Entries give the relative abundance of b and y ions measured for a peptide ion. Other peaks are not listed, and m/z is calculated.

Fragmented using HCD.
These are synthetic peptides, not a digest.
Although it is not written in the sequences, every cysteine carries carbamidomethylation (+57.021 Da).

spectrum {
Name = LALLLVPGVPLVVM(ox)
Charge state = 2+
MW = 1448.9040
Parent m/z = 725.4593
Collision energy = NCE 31
> 166.053 [7100] "y1"
> 185.128 [2400] "b2"
> 265.122 [8999] "y2"
> 298.213 [8101] "b3"
> 364.190 [1200] "y3"
> 411.297 [8599] "b4"
> 524.381 [3999] "b5"
> 574.327 [10000] "y5"
> 623.449 [2700] "b6"
> 777.523 [1000] "b8"
> 827.470 [7798] "y8"
> 876.592 [1200] "b9"
> 926.538 [800] "y9"
}

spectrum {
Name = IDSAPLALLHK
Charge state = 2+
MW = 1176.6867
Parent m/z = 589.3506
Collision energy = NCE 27
> 147.113 [600] "y1"
> 229.118 [3301] "b2"
> 284.172 [700] "y2"
> 316.150 [2000] "b3"
> 387.187 [1100] "b4"
> 396.261 [3101] "y7++"
> 397.256 [500] "y3"
> 431.779 [600] "y8++"
> 475.295 [2000] "y9++"
> 510.340 [400] "y4"
> 532.809 [1300] "y10++"
> 581.377 [700] "y5"
> 668.361 [200] "b7"
> 694.461 [500] "y6"
> 781.445 [100] "b8"
> 791.514 [10000] "y7"
> 862.551 [1000] "y8"
> 949.583 [4099] "y9"
> 1031.588 [200] "b10"
> 1064.610 [2100] "y10"
}

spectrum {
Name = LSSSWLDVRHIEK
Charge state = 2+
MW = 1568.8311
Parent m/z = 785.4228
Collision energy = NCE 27
> 147.113 [1200] "y1"
> 201.123 [900] "b2"
> 276.155 [4399] "y2"
> 389.239 [1000] "y3"
> 505.293 [2700] "y8++"
> 526.298 [1000] "y4"
> 561.267 [1000] "b5"
> 591.307 [3799] "b10++"
> 598.333 [1600] "y9++"
> 641.849 [3201] "y10++"
> 647.849 [1600] "b11++"
> 682.399 [2800] "y5"
> 685.365 [6499] "y11++"
> 712.370 [10000] "b12++"
> 728.881 [4299] "y12++"
> 781.468 [8101] "y6"
> 789.378 [2600] "b7"
> 896.495 [5400] "y7"
> 1009.579 [4500] "y8"
> 1044.547 [1600] "b9"
> 1181.606 [2300] "b10"
> 1195.658 [1100] "y9"
> 1294.690 [3101] "b11"
}